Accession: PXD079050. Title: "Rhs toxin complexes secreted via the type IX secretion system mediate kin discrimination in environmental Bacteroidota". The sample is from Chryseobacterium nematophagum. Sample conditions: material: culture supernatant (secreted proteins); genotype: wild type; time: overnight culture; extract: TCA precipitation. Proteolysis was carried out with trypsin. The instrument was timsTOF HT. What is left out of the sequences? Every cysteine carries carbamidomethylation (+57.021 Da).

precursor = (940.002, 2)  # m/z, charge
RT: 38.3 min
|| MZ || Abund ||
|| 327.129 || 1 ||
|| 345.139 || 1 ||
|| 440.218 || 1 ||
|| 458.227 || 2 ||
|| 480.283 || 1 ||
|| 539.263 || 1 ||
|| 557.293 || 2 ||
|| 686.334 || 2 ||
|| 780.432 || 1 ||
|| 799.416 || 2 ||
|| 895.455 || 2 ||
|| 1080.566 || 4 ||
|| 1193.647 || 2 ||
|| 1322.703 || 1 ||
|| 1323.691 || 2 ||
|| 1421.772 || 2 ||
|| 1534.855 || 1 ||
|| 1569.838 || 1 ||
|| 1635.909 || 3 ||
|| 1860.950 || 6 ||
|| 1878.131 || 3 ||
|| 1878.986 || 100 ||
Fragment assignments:
* 480.28 = y4
* 780.43 = y7
* 895.46 = y8
* 1080.57 = y10
* 1193.65 = y11
* 1322.70 = y12
* 1421.77 = y13
* 1534.86 = y14
* 1635.91 = y15
* 345.14 = b3
* 458.23 = b4
* 557.29 = b5
* 686.33 = b6
* 799.42 = b7
* 1569.84 = b15
* 327.13 = b3-H2O
* 440.22 = b4-H2O
* 1878.99 = p
Leading candidate: NETLVEIGKDNSVGLYK
Probability: 99%
Matched intensity: 92%
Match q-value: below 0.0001
Precursor neutral mass: 1877.989 Da
Residues whose order the peaks leave open: N1-E2, G8-K9, N11-V13, G14-L15, Y16-K17